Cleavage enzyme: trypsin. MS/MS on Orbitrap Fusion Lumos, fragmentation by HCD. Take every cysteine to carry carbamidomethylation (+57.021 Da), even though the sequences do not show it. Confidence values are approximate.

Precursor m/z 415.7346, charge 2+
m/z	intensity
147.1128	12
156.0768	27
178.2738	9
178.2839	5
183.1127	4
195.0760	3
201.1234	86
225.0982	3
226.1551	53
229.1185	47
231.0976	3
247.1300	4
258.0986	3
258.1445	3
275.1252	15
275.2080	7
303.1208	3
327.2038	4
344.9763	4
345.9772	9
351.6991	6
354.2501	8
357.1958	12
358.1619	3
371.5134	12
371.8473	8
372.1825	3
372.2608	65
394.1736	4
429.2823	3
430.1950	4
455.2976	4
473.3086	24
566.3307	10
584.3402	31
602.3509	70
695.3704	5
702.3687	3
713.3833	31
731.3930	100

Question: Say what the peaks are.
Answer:
y1+ +K	147.1128
y2+ +K	275.2080
y3+ +P	372.2608
y4+ +T	473.3086
y5+ +E	602.3509
y6+ +E	731.3930
b2+ +VE	229.1185
b3+ +E	358.1619
y3-H2O+	354.2501
y4-H2O+	455.2976
y5-H2O+	584.3402
y6-H2O+	713.3833
y6-H2O++	357.1958
a2+	201.1234
internal-PK	226.1551
internal-ET	231.0976
internal-TPK	327.2038

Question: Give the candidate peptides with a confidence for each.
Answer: VEETPKK - firm

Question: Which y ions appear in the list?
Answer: y1, y2, y3, y4, y5 and y6.

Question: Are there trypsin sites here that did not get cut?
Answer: Count: 1. Location: after K6.

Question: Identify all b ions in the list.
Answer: b2 and b3.

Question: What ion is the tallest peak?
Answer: m/z 731.3930 is y6+: the last 6 residues (EETPKK), charge 1+.